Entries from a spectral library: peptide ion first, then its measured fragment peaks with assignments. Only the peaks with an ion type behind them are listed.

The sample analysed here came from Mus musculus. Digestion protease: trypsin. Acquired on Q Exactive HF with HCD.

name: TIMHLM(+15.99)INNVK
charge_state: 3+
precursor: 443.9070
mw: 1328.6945
mz: [847.468,783.471,734.386,670.389,558.289,526.287,492.771,460.770,382.190,215.139,197.128,187.144,147.113,130.086,129.102,110.072]
intensity: [15,16,8,9,18,10,26,9,13,19,17,100,66,41,52,28]
label: ["y7+","y7-CH4SO+","y6+","y6-CH4SO+","y9++","y9-CH4SO++","y8++","y8-CH4SO++","int IMH","b2+","b2-H2O+","a2+","y1+","y1-NH3+","y1-H2O+","Imm-H"]
Chance of being right: 99%

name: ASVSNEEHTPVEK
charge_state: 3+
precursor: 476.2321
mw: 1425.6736
mz: [1169.533,968.470,839.425,710.388,678.327,669.319,634.807,585.276,576.768,576.268,573.323,541.759,472.278,276.156,258.145,240.134,202.082,187.108,159.113,159.077,147.113,131.082,130.086,129.102,110.072,102.055]
intensity: [13,9,10,18,16,8,29,100,24,23,16,20,40,17,20,21,13,17,37,48,45,49,33,45,52,13]
label: ["y10+","y8+","y7+","y6+","y12++","y12-H2O++","y11++","y10++","y10-NH3++","b11++","y5+","y9++","y4+","y2+","b3+","b3-H2O+","int SN","int SV","int SV-CO","b2+","y1+","a2+","y1-NH3+","y1-H2O+","Imm-H","Imm-E"]
Chance of being right: 99%

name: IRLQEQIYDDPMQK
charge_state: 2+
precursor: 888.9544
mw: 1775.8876
mz: [1630.794,1502.739,1274.641,1159.615,1044.597,896.382,881.521,880.440,879.951,768.435,686.353,640.380,637.829,618.293,503.265,486.239,406.213,357.160,275.171,258.145,257.160,229.101,201.106,147.113,136.076,130.087,129.102,101.071]
intensity: [4,11,100,24,5,4,10,9,5,4,3,4,3,10,73,5,4,9,14,14,8,4,3,11,3,5,9,5]
label: ["b13+","b12+","b10+","b9+","b8+","y7+","b7+","precursor-NH3++","precursor-H2O++","b6+","b11++","b5+","b10++","y5+","y4+","y4-NH3+","y3+","int PMQ","y2+","y2-NH3+","y2-H2O+","int PM","int PM-CO","y1+","Imm-Y","y1-NH3+","y1-H2O+","Imm-Q"]
Chance of being right: 99%

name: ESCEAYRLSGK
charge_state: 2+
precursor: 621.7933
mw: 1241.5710
mz: [1113.524,1096.480,1078.464,1039.462,1026.506,923.495,839.340,794.452,723.414,612.788,560.351,557.273,513.760,462.251,431.125,404.252,291.168,233.060,217.083,204.134,199.071,189.087,186.124,147.113,136.076,130.086,129.102,102.055]
intensity: [10,17,10,6,36,22,10,42,39,100,12,32,17,11,6,10,17,10,16,21,19,17,14,28,18,24,42,23]
label: ["y10+","b10+","b10-H2O+","b9+","y9+","y8+","b7+","y7+","y6+","precursor-H2O++","y5+","y10++","y9++","y8++","b4-H2O+","y4+","y3+","int CE","b2+","y2+","b2-H2O+","a2+","y2-H2O+","y1+","Imm-Y","y1-NH3+","y1-H2O+","a1+"]
Chance of being right: 99%